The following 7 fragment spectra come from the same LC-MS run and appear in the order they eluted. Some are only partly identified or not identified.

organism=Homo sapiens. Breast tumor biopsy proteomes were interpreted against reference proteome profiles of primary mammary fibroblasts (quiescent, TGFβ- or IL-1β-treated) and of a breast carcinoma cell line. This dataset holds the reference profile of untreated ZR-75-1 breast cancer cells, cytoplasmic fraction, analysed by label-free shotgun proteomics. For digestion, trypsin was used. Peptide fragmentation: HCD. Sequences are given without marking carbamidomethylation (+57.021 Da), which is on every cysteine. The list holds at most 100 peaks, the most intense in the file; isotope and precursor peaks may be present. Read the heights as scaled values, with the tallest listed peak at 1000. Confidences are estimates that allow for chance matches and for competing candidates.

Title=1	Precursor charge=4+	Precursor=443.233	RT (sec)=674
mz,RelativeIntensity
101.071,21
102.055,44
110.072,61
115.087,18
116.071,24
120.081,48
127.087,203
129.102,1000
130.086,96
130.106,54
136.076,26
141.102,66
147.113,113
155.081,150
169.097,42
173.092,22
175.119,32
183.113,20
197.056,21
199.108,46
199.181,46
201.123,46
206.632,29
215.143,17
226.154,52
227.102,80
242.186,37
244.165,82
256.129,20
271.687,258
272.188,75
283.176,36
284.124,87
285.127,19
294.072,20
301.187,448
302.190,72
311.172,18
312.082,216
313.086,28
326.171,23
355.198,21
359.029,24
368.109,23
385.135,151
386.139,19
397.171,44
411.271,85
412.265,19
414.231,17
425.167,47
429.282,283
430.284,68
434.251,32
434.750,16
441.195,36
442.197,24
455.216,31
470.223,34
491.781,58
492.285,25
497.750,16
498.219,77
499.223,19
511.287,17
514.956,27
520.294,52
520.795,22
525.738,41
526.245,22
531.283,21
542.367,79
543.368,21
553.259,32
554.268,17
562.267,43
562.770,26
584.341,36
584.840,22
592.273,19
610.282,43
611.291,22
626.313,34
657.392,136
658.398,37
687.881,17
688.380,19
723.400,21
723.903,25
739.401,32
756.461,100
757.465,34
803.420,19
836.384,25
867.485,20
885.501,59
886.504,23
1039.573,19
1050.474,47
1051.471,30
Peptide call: [+43.0058]-MEGDLKAPEVDIKGPK (prob. 99%)
Calculated mass: 1768.9029 Da; Matched intensity: 57%; Organism: Homo sapiens
Peak assignments:
m/z 147.113: y1
m/z 244.165: y2
m/z 301.187: y3
m/z 429.282: y4
m/z 215.143: y4++
m/z 542.367: y5
m/z 271.687: y5++
m/z 657.392: y6
m/z 756.461: y7
m/z 885.501: y8
m/z 491.781: y9++
m/z 129.102: y1-H2O
m/z 130.086: y1-NH3
m/z 226.154: y2-H2O
m/z 283.176: y3-H2O
m/z 411.271: y4-H2O
m/z 206.632: y4-NH3++
m/z 867.485: y8-H2O
m/z 434.251: y8-H2O++
m/z 326.171: PEV internal
m/z 414.231: GDLK internal
m/z 441.195: PEVD internal
m/z 102.055: Imm-E
m/z 130.106: y1-H2O isotope
m/z 272.188: y5++ isotope
m/z 302.190: y3 isotope
m/z 430.284: y4 isotope
m/z 434.750: y8-H2O++ isotope
m/z 492.285: y9++ isotope
m/z 543.368: y5 isotope
m/z 658.398: y6 isotope
m/z 757.465: y7 isotope
m/z 886.504: y8 isotope

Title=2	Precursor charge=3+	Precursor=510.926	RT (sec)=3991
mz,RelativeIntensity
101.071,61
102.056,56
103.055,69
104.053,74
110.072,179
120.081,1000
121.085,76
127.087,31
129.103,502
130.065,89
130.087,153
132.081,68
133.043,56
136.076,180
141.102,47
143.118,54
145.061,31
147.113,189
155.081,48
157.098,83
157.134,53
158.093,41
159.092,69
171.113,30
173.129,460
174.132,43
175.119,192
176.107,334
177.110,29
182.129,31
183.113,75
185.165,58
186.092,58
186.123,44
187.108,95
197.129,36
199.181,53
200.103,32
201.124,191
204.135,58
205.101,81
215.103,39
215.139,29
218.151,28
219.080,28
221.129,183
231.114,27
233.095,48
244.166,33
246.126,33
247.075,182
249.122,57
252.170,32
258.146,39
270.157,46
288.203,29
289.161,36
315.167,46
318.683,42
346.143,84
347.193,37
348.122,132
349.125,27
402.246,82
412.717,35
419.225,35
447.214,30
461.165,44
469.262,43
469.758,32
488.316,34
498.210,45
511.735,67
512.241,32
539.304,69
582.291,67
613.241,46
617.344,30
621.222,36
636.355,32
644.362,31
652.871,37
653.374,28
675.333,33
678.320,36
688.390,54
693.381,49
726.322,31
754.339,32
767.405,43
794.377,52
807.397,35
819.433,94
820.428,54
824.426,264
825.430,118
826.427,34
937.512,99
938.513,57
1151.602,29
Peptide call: FTMDVIGGKYNSAK (prob. 99%)
Calculated mass: 1529.7548 Da; Matched intensity: 45%; Organism: Homo sapiens
Peak assignments:
m/z 147.113: y1
m/z 218.151: y2
m/z 419.225: y4
m/z 582.291: y5
m/z 767.405: y7
m/z 824.426: y8
m/z 412.717: y8++
m/z 937.512: y9
m/z 469.262: y9++
m/z 1151.602: y11
m/z 249.122: b2
m/z 129.103: y1-H2O
m/z 130.087: y1-NH3
m/z 201.124: y2-NH3
m/z 807.397: y8-NH3
m/z 231.114: b2-H2O
m/z 221.129: a2
m/z 346.143: MDV internal
m/z 348.122: TMD internal
m/z 104.053: Imm-M
m/z 120.081: Imm-F
m/z 136.076: Imm-Y
m/z 121.085: Imm-F isotope
m/z 349.125: TMD internal isotope
m/z 825.430: y8 isotope
m/z 826.427: y8 2nd isotope
m/z 938.513: y9 isotope

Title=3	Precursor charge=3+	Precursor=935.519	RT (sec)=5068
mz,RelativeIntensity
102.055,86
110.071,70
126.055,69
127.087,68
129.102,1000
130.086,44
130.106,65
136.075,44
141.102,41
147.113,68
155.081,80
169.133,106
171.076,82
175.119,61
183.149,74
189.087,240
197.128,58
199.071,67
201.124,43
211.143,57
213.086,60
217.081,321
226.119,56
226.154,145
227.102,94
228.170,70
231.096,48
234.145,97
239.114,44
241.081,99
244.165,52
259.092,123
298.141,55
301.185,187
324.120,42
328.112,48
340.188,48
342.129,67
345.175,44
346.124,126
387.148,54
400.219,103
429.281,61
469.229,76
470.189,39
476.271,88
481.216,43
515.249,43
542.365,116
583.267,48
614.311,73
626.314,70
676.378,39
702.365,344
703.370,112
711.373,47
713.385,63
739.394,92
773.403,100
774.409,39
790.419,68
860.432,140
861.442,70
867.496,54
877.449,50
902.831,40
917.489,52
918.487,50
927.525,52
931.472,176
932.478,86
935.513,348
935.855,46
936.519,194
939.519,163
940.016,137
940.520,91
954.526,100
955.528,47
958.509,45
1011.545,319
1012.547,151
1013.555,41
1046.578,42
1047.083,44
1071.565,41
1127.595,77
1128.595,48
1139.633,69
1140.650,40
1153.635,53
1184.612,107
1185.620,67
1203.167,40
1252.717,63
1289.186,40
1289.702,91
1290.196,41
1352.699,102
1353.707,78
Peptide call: VKGDVDVTLPKVEGDLKGPEADIKGPK (prob. 99%)
Calculated mass: 2803.5331 Da; Matched intensity: 45%; Organism: Homo sapiens
Peak assignments:
m/z 147.113: y1
m/z 244.165: y2
m/z 301.185: y3
m/z 429.281: y4
m/z 542.365: y5
m/z 954.526: y9
m/z 1011.545: y10
m/z 1139.633: y11
m/z 1252.717: y12
m/z 939.519: y18++
m/z 1046.578: y20++
m/z 1153.635: y22++
m/z 1203.167: y23++
m/z 1289.186: y25++
m/z 228.170: b2
m/z 400.219: b4
m/z 614.311: b6
m/z 713.385: b7
m/z 927.525: b9
m/z 129.102: y1-H2O
m/z 130.086: y1-NH3
m/z 226.154: y2-H2O
m/z 211.143: b2-NH3
m/z 917.489: b18-NH3++
m/z 935.513: p+++
m/z 298.141: PEA internal
m/z 387.148: GDVD internal
m/z 626.314: PKVEGD internal
m/z 102.055: Imm-E
m/z 130.106: y1-H2O isotope
m/z 935.855: p+++ isotope
m/z 940.016: y18++ isotope
m/z 940.520: y18++ 2nd isotope
m/z 955.528: y9 isotope
m/z 1012.547: y10 isotope
m/z 1013.555: y10 2nd isotope
m/z 1047.083: y20++ isotope

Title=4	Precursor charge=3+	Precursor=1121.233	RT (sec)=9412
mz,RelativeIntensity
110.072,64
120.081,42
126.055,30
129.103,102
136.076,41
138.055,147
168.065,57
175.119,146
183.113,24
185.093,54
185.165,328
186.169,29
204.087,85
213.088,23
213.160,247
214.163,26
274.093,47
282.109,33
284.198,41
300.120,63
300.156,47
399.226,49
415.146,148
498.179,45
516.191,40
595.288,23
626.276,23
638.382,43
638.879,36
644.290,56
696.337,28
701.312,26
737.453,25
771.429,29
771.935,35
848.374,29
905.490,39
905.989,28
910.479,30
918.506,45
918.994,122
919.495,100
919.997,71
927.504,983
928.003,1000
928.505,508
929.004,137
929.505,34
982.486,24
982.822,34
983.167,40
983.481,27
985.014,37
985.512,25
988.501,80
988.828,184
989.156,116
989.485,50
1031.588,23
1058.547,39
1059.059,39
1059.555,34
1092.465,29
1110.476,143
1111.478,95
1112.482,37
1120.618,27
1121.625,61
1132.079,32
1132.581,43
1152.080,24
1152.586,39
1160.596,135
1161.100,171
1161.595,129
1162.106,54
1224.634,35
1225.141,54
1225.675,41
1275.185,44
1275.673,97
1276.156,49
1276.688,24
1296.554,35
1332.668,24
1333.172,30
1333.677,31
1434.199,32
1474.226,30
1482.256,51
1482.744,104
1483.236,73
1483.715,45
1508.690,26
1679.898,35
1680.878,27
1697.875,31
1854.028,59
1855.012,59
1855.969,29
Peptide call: VLADPSDDTKGFFDPNTHENLTYVQLLRR (prob. 99%)
Calculated mass: 3360.6739 Da; Matched intensity: 69%; Organism: Homo sapiens
Peak assignments:
m/z 175.119: y1
m/z 638.382: y10++
m/z 771.429: y12++
m/z 1854.028: y15
m/z 927.504: y15++
m/z 985.014: y16++
m/z 1058.547: y17++
m/z 1132.079: y18++
m/z 1160.596: y19++
m/z 1224.634: y20++
m/z 1275.185: y21++
m/z 1332.668: y22++
m/z 1482.256: y25++
m/z 213.160: b2
m/z 284.198: b3
m/z 399.226: b4
m/z 1508.690: b14
m/z 1031.588: y8-NH3
m/z 918.506: y15-H2O++
m/z 918.994: y15-NH3++
m/z 1152.080: y19-NH3++
m/z 1092.465: b20-NH3++
m/z 185.165: a2
m/z 185.093: PS internal
m/z 213.088: DP internal
m/z 282.109: DPS-H2O internal
m/z 300.120: DPS internal
m/z 300.156: LAD internal
m/z 415.146: DPSD internal
m/z 516.191: PSDDT internal
m/z 644.290: PSDDTK internal
m/z 110.072: Imm-H
m/z 120.081: Imm-F
m/z 136.076: Imm-Y
m/z 186.169: a2 isotope
m/z 214.163: b2 isotope
m/z 638.879: y10++ isotope
m/z 771.935: y12++ isotope
m/z 919.495: y15-NH3++ isotope
m/z 919.997: y15-NH3++ 2nd isotope
m/z 928.003: y15++ isotope
m/z 928.505: y15++ 2nd isotope
m/z 929.004: y15++ 3rd isotope
m/z 985.512: y16++ isotope
m/z 1132.581: y18++ isotope
m/z 1152.586: y19-NH3++ isotope
m/z 1161.100: y19++ isotope
m/z 1161.595: y19++ 2nd isotope
m/z 1162.106: y19++ 3rd isotope
m/z 1225.141: y20++ isotope
m/z 1333.172: y22++ isotope
m/z 1333.677: y22++ 2nd isotope

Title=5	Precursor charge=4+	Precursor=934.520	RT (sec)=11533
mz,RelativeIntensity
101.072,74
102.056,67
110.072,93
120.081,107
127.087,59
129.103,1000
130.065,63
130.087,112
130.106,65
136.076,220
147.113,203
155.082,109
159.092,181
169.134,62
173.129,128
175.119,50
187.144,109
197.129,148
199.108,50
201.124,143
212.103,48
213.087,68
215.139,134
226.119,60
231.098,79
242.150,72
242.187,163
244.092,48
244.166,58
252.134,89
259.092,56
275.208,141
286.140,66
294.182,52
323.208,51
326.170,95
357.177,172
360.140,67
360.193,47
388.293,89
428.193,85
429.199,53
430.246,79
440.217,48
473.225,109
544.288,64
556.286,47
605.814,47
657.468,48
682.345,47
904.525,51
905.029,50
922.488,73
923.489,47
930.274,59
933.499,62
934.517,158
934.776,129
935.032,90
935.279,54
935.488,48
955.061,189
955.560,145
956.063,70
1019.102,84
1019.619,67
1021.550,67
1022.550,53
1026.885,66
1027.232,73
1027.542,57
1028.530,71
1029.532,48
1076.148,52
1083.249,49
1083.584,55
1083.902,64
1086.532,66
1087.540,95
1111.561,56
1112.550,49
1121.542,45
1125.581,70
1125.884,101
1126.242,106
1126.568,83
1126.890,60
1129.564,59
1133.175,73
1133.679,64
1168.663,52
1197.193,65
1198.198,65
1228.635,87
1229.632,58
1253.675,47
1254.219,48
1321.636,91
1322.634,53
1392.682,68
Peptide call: LTEELNKEATVIQDLKTELLQRPGIEDVAVLKK via the M+1 peak (prob. 60%) or LTEELNKEATVIQ[+0.9840]DLKTELLQRPGIEDVAVLKK (prob. 25%)
Organism: Homo sapiens
Peak assignments (first sequence):
m/z 147.113: y1
m/z 275.208: y2
m/z 388.293: y3
m/z 657.468: y6
m/z 904.525: y16++
m/z 955.061: y17++
m/z 1019.102: y18++
m/z 1133.175: y20++
m/z 1197.193: y21++
m/z 215.139: b2
m/z 473.225: b4
m/z 1028.530: b9
m/z 1129.564: b10
m/z 1228.635: b11
m/z 1083.249: b29+++
m/z 129.103: y1-H2O
m/z 130.087: y1-NH3
m/z 197.129: b2-H2O
m/z 326.170: b3-H2O
m/z 682.345: b6-H2O
m/z 1111.561: b10-H2O
m/z 1112.550: b10-NH3
m/z 556.286: b10-H2O++
m/z 605.814: b11-H2O++
m/z 187.144: a2
m/z 286.140: DVA internal
m/z 357.177: ELN internal
m/z 360.140: TEE internal
m/z 101.072: Imm-Q
m/z 102.056: Imm-E
m/z 130.106: y1-H2O isotope
m/z 905.029: y16++ isotope
m/z 955.560: y17++ isotope
m/z 956.063: y17++ 2nd isotope
m/z 1029.532: b9 isotope
m/z 1083.584: b29+++ isotope
m/z 1133.679: y20++ isotope
m/z 1229.632: b11 isotope

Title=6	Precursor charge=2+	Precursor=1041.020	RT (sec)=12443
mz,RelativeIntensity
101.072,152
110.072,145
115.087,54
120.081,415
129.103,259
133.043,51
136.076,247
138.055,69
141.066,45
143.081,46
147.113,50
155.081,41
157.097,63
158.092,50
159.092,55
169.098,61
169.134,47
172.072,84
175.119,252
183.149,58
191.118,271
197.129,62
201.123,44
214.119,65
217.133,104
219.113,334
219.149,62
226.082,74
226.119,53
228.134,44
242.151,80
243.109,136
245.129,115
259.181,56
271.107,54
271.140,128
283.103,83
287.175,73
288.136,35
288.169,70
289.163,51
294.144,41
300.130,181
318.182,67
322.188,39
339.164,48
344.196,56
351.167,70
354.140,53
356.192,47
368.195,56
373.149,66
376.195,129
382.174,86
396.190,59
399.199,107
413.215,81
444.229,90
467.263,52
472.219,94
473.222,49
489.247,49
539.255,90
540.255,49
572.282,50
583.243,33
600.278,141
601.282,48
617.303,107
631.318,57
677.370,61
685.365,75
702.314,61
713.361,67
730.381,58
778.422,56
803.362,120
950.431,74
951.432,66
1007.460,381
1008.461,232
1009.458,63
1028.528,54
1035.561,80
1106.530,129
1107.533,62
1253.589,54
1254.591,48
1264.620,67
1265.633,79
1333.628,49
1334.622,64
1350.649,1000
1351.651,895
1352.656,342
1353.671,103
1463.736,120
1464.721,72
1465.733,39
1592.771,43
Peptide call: AFVGNQLPFVGFTYYSNR via the M+1 peak (prob. 90%)
Calculated mass: 2079.0214 Da; Matched intensity: 72%; Organism: Homo sapiens
Peak assignments:
m/z 175.119: y1
m/z 289.163: y2
m/z 376.195: y3
m/z 539.255: y4
m/z 702.314: y5
m/z 803.362: y6
m/z 950.431: y7
m/z 1007.460: y8
m/z 1106.530: y9
m/z 1253.589: y10
m/z 1350.649: y11
m/z 1463.736: y12
m/z 219.113: b2
m/z 318.182: b3
m/z 489.247: b5
m/z 617.303: b6
m/z 730.381: b7
m/z 158.092: y1-NH3
m/z 1333.628: y11-NH3
m/z 472.219: b5-NH3
m/z 600.278: b6-NH3
m/z 713.361: b7-NH3
m/z 191.118: a2
m/z 129.103: VG-CO internal
m/z 157.097: VG internal
m/z 172.072: GN internal
m/z 217.133: PF-CO internal
m/z 242.151: QL internal
m/z 243.109: NQ internal
m/z 245.129: PF internal
m/z 271.140: VGN internal
m/z 300.130: GNQ internal
m/z 344.196: PFV internal
m/z 356.192: NQL internal
m/z 399.199: VGNQ internal
m/z 413.215: GNQL internal
m/z 101.072: Imm-Q
m/z 120.081: Imm-F
m/z 136.076: Imm-Y
m/z 473.222: b5-NH3 isotope
m/z 540.255: y4 isotope
m/z 601.282: b6-NH3 isotope
m/z 951.432: y7 isotope
m/z 1008.461: y8 isotope
m/z 1009.458: y8 2nd isotope
m/z 1107.533: y9 isotope
m/z 1254.591: y10 isotope
m/z 1334.622: y11-NH3 isotope
m/z 1351.651: y11 isotope
m/z 1352.656: y11 2nd isotope

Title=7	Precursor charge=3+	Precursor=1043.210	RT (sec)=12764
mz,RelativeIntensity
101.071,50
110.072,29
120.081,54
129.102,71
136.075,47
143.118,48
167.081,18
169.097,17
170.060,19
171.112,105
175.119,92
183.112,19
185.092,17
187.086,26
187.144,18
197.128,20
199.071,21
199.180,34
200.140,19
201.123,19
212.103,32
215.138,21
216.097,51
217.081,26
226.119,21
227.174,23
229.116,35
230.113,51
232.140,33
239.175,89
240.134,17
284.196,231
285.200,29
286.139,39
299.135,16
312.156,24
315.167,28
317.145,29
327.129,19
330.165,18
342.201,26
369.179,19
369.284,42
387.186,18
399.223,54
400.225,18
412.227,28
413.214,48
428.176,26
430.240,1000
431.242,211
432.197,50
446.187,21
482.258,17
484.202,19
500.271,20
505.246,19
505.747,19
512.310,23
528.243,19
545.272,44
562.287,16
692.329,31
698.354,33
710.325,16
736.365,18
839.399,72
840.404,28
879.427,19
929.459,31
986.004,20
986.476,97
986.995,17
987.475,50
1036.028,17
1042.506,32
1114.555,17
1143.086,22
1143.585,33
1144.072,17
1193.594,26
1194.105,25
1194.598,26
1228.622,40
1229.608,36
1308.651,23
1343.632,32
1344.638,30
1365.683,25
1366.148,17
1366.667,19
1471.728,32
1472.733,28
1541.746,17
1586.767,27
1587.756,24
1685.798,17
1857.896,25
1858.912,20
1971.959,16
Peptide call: LGLLDTQTSQVLTAVDKDNKFFFDPSAR via the M+1 peak (prob. 85%)
Calculated mass: 3125.6033 Da; Matched intensity: 78%; Organism: Homo sapiens
Peak assignments:
m/z 175.119: y1
m/z 430.240: y4
m/z 545.272: y5
m/z 692.329: y6
m/z 839.399: y7
m/z 986.476: y8
m/z 1114.555: y9
m/z 1228.622: y10
m/z 1343.632: y11
m/z 1471.728: y12
m/z 736.365: y12++
m/z 1586.767: y13
m/z 1685.798: y14
m/z 1857.896: y16
m/z 929.459: y16++
m/z 986.004: y17++
m/z 1143.086: y20++
m/z 1193.594: y21++
m/z 1365.683: y24++
m/z 171.112: b2
m/z 284.196: b3
m/z 512.310: b5
m/z 412.227: y4-H2O
m/z 413.214: y4-NH3
m/z 528.243: y5-NH3
m/z 143.118: a2
m/z 167.081: PS-H2O internal
m/z 185.092: PS internal
m/z 187.144: LT-CO internal
m/z 197.128: LT-H2O internal
m/z 199.071: DT-H2O internal
m/z 199.180: LL-CO internal
m/z 201.123: LD-CO internal
m/z 212.103: TQ-H2O internal
m/z 215.138: LT internal
m/z 216.097: SQ internal
m/z 217.081: DT internal
m/z 227.174: LL internal
m/z 229.116: LD internal
m/z 230.113: TQ internal
m/z 286.139: AVD internal
m/z 299.135: QTS-H2O internal
m/z 312.156: LDT-H2O internal
m/z 315.167: SQV internal
m/z 317.145: QTS internal
m/z 330.165: LDT internal
m/z 342.201: LLD internal
m/z 387.186: TAVD internal
m/z 399.223: GLLD internal
m/z 446.187: DTQT internal
m/z 101.071: Imm-Q
m/z 120.081: Imm-F
m/z 285.200: b3 isotope
m/z 400.225: GLLD internal isotope
m/z 431.242: y4 isotope
m/z 840.404: y7 isotope
m/z 987.475: y8 isotope
m/z 1143.585: y20++ isotope
m/z 1194.105: y21++ isotope
m/z 1194.598: y21++ 2nd isotope
m/z 1344.638: y11 isotope
m/z 1472.733: y12 isotope
m/z 1858.912: y16 isotope